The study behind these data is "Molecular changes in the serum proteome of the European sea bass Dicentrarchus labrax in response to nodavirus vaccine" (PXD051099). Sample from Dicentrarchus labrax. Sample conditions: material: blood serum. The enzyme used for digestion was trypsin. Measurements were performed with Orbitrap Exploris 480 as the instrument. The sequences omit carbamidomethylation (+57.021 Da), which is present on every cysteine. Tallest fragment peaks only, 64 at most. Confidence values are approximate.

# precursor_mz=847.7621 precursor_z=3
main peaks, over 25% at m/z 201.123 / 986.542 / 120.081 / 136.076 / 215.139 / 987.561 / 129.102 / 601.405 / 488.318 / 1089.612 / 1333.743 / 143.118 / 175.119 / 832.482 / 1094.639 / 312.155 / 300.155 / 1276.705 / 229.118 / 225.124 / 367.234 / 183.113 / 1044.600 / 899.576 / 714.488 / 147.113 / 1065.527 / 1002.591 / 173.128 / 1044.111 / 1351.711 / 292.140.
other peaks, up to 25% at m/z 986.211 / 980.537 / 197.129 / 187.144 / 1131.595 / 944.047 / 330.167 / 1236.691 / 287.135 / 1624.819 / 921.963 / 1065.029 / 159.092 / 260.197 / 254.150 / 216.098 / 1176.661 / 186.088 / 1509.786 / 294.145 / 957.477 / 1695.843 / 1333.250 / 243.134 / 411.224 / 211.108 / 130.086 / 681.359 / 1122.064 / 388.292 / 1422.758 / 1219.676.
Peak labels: 147.113 y1 | 260.197 y2 | 388.292 y3 | 832.482 y7 | 1002.591 y9 | 1089.612 y10 | 1236.691 y11 | 1351.711 y12 | 1422.758 y13 | 1509.786 y14 | 1624.819 y15 | 1695.843 y16 | 921.963 y17++ | 957.477 y18++ | 1065.029 y20++ | 243.134 b2 | 300.155 b3 | 129.102 y1-H2O | 130.086 y1-NH3 | 1219.676 y11-NH3 | 225.124 b2-H2O | 681.359 b7-H2O | 215.139 a2 | 287.135 int(TNA) | 312.155 int(ISE-H2O) | 330.167 int(ISE) | 120.081 immonium F | 1065.527 y20++ isotope
Peptide call: ELGITNAFADSADFSGISEEVKLK
Confidence: very strong, 99%
Modified residues: none
Molecular formula: C112H177N27O40
Precursor error: -0.1 ppm
Share of listed intensity explained: 39%
Bonds covered: 17 of 23
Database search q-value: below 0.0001
Measured neutral mass: 2540.264 Da
Order taken from the database: E1-L2, T5-N6, G16-I17, S18-V21